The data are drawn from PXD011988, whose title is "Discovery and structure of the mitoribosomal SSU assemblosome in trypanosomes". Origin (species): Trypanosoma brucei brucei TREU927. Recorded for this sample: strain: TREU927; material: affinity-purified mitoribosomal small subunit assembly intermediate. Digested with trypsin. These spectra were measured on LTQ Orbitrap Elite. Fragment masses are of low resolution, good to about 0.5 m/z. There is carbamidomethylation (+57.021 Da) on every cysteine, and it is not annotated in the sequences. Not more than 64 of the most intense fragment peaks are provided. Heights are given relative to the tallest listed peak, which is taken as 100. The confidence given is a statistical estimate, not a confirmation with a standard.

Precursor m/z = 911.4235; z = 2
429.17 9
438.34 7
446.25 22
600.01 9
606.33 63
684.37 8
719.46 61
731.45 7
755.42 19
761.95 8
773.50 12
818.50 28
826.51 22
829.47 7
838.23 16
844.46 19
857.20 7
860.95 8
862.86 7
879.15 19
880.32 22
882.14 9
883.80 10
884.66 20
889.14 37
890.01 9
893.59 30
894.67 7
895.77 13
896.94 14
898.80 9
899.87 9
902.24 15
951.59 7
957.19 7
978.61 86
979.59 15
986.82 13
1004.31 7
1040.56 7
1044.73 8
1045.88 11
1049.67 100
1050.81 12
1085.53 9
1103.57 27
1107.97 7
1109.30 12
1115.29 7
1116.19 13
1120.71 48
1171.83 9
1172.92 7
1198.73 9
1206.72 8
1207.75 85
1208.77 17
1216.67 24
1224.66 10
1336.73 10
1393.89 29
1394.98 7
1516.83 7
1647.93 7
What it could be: {"IGEEGESAACVLCSALR": "confident"}
PTMs: only the fixed ones
Elemental formula: C73H124N22O28S2
Calculated mass: 1820.8397 Da
Precursor error: -4.0 ppm
Explained intensity: 64%
Protein: DRBM domain-containing protein (Tb03.28C22.80, Q57WD9)
Position in protein: 938-954
Neutral mass: 1820.832 Da
Order taken from the database: I1-E3, S14-L16
Labelled peaks:
1049.67  y9
978.61  y8
1207.75  y11
606.33  y5
719.46  y6
1120.71  y10
1393.89  y13
818.50  y7
1103.57  b11
1216.67  b12
446.25  y4
826.51  b9-H2O or y15++
755.42  b8-H2O
844.46  b9
1208.77  y11 isotope
979.59  y8 isotope
1050.81  y9 isotope
773.50  b8
1336.73  y12
1085.53  b11-H2O
1198.73  b12-H2O
429.17  b4
761.95  y14++
684.37  b7-H2O
1647.93  b16
1394.98  y13 isotope
1516.83  b15-H2O